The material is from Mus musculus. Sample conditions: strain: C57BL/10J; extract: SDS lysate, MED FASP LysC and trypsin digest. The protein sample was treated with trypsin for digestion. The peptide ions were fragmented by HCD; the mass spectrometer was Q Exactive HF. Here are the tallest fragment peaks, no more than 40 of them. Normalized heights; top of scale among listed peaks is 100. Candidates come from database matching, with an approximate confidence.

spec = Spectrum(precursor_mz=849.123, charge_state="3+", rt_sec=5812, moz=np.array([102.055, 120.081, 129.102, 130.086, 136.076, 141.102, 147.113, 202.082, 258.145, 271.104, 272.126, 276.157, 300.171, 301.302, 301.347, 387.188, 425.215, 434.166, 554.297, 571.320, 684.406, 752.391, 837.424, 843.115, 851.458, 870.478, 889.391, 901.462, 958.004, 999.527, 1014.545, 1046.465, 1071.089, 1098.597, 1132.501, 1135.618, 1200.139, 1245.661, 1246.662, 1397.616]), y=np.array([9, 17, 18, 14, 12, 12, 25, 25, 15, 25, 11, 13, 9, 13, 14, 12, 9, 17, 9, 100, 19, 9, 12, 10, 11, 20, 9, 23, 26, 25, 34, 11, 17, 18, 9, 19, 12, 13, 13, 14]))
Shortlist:
  AANIARACRQQETLFQLLIEEK [good]
Elemental formula: C110H185N33O34S; Theoretical neutral mass: 2544.3482 Da; Bond coverage: 7 of 21; Taxon: Mus musculus; Observed mass: 2544.347 Da; Order taken from the database: A1-F15
Peak identities:
102.055	imm(E)
120.081	imm(F)
129.102	y1-H2O
130.086	y1-NH3
147.113	y1
258.145	y2-H2O
276.157	y2
387.188	y3-H2O
837.424	b15^2+
843.115	p-H2O^3+
901.462	b16^2+
958.004	b17^2+
1014.545	b18^2+
1071.089	b19^2+
1135.618	b20^2+
1200.139	b21^2+
Likely co-fragmented peptide: NSSYFVEWIPNNVK/2 at m/z 848.92, with b2 202.082, y5 571.320, y6 684.406, y8 999.527, y9 1098.597, y10 1245.661